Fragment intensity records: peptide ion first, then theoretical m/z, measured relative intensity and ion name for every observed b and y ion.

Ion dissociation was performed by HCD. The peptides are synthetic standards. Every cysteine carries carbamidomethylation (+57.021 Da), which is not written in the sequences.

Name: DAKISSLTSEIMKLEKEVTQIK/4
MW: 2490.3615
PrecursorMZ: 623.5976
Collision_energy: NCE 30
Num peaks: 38
147.113 24 y1
187.071 9 b2
258.145 3 b5++
260.197 9 y2
315.166 5 b3
358.203 4 b7++
408.727 17 b8++
423.258 5 y7++
428.250 11 b4
487.290 9 y12+++
489.303 9 y4
516.764 5 b10++
530.304 7 y13+++
559.315 45 y14+++
588.372 14 y5
592.997 40 y15+++
602.314 33 b6
608.369 16 y10++
630.692 6 y16+++
635.340 7 b17+++
673.889 39 y11++
688.713 15 y18+++
715.398 36 b7
717.414 16 y6
726.408 17 y19+++
730.431 48 y12++
744.731 5 b20+++
759.416 7 b14++
769.106 9 y20+++
782.426 6 b21+++
794.953 39 y13++
816.446 9 b8
838.469 100 y14++
845.509 5 y7
888.992 43 y15++
945.534 6 y16++
989.050 6 y17++
1032.521 6 b10

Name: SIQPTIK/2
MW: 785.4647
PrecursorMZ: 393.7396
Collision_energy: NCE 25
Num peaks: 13
147.113 15 y1
201.123 57 b2
229.652 1 y4++
260.197 12 y2
293.682 3 y5++
329.182 11 b3
350.224 6 y6++
361.245 14 y3
426.235 1 b4
458.297 100 y4
586.356 83 y5
640.366 1 b6
699.440 2 y6

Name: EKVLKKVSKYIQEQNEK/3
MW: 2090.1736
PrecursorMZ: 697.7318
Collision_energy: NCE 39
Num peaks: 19
147.113 55 y1
258.145 94 b2
276.155 24 y2
357.213 100 b3
390.198 52 y3
470.297 20 b4
518.257 30 y4
590.304 9 y9++
647.299 54 y5
747.402 10 y12++
775.358 58 y6
811.449 14 y13++
825.556 8 b7
867.991 7 y14++
888.442 43 y7
1051.505 36 y8
1266.632 22 y10
1365.701 13 y11
1493.796 6 y12

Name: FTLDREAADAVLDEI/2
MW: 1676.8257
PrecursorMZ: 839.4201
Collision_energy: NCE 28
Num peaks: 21
132.102 4 y1
249.123 5 b2
261.145 15 y2
376.171 17 y3
489.255 17 y4
510.243 20 b9++
545.762 54 b10++
595.296 30 b11++
633.336 3 b5
651.838 4 b12++
659.361 2 y6
709.352 15 b13++
762.378 2 b6
773.873 4 b14++
833.415 13 b7
904.452 18 b8
1019.479 29 b9
1090.516 62 b10
1189.585 100 b11
1302.669 42 b12
1417.696 28 b13

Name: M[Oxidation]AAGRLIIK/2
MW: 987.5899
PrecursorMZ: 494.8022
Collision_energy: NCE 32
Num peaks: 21
147.113 100 y1
219.080 32 b2
252.123 1 b5++
260.197 56 y2
290.117 12 b3
308.665 23 b6++
347.138 1 b4
350.247 1 y6++
365.207 28 b7++
373.281 4 y3
385.766 9 y7++
421.285 8 y8++
421.749 3 b8++
486.365 3 y4
503.239 5 b5
616.324 21 b6
699.488 26 y6
729.408 69 b7
770.525 54 y7
841.562 20 y8
842.492 39 b8

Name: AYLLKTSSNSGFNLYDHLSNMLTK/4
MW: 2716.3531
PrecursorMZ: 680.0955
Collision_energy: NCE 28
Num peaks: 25
147.113 25 y1
235.108 89 b2
248.160 19 y2
348.192 32 b3
461.276 9 b4
472.255 13 y8++
529.769 12 y9++
611.300 14 y10++
667.842 15 y11++
693.360 25 y6
724.864 40 y12++
748.891 11 b14++
753.035 52 y20+++
790.730 39 y21+++
798.398 28 y13++
806.444 26 y7
826.909 45 y14++
828.425 100 y22+++
830.422 13 b15++
943.503 17 y8
970.962 17 y17++
1014.478 23 y18++
1058.530 17 y9
1065.002 47 y19++
1221.593 10 y10

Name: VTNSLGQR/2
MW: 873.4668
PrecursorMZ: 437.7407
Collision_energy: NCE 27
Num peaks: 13
175.119 5 y1
201.123 34 b2
280.661 1 y5++
303.178 2 y2
315.166 3 b3
337.683 2 y6++
360.199 34 y3
388.206 6 y7++
402.198 3 b4
473.283 20 y4
560.315 34 y5
674.358 100 y6
775.406 43 y7

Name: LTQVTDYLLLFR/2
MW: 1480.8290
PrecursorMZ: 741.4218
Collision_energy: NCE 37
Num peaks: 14
175.119 22 y1
215.139 9 b2
322.187 17 y2
343.198 10 b3
435.271 20 y3
442.266 2 b4
548.355 24 y4
661.440 21 y5
824.503 69 y6
939.530 33 y7
1040.578 100 y8
1139.646 54 y9
1267.704 16 y10
1368.752 4 y11

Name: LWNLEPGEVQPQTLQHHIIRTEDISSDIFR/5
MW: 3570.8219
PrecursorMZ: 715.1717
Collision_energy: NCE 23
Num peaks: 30
175.119 1 y1
300.171 14 b2
414.214 10 b3
435.271 2 y3
527.298 7 b4
613.655 1 y15+++
637.330 1 y5
656.340 20 b5
656.341 20 y16+++
669.836 1 y11++
726.378 5 y12++
727.719 3 y18+++
753.393 1 b6
770.405 2 y19+++
782.920 1 y13++
797.429 3 b20+++
802.756 100 y20+++
810.414 2 b7
837.446 1 y7
845.442 6 y21+++
851.450 2 y14++
878.465 4 y22+++
919.979 1 y15++
921.479 2 y23+++
939.457 13 b8
972.837 11 y25+++
1038.526 4 b9
1091.074 1 y18++
1166.584 1 b10
1203.630 1 y20++